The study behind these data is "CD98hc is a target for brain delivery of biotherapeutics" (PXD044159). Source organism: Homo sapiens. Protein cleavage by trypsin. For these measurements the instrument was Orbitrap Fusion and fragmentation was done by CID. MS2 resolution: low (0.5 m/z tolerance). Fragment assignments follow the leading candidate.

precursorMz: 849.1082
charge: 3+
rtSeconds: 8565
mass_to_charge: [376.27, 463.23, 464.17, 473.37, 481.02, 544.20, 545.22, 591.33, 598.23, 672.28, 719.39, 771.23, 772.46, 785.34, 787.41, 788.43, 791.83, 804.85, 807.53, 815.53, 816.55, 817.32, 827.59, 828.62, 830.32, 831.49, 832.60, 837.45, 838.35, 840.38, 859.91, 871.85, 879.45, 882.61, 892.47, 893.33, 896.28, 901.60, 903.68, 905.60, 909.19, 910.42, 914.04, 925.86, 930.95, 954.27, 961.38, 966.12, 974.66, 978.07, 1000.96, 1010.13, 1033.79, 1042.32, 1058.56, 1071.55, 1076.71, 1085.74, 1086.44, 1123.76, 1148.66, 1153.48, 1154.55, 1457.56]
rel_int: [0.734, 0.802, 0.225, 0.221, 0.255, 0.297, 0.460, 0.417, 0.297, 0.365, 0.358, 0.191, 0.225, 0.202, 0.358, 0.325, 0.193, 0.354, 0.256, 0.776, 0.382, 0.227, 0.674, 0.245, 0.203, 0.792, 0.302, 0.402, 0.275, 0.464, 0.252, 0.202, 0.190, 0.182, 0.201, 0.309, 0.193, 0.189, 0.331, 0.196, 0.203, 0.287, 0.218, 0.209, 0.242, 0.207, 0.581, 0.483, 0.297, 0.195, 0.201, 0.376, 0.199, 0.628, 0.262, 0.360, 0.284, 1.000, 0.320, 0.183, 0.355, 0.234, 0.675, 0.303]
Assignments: y1 +K(+229.16) (376.27), y2 +S (463.23), y3 +Q (591.33), y4 +Q (719.39), y6 +LE (961.38), y13 2+ (910.42), y14 2+ +Q (974.66), y15 2+ +A (1010.13), y17 2+ +NL (1123.76), b6 (598.23), b12 2+ (672.28), b16 2+ (914.04), b17 2+ +Q (978.07), b18 2+ +Q (1042.32), b19 2+ +S (1085.74), y13-H2O 2+ (901.60), y15-H2O 2+ (1000.96), b19-H2O 2+ (1076.71), b15-H2O 2+ or b8-NH3 (840.38), y2 M+1 (464.17)
Putative IDs:
* DALNLAQMQEQTLQLEQQSK(+229.16)	99%
Mods: a TMT 6/10/11-plex tag on K20
Formula: C104[13C]4H182N29[15N]O38S
Precursor error: -1.1 ppm
Bonds covered: 10 of 19
Measured neutral mass: 2544.303 Da
Residues the ladder does not order: D1-L3, N4-L5, M8-T12, L13-Q14, L15-E16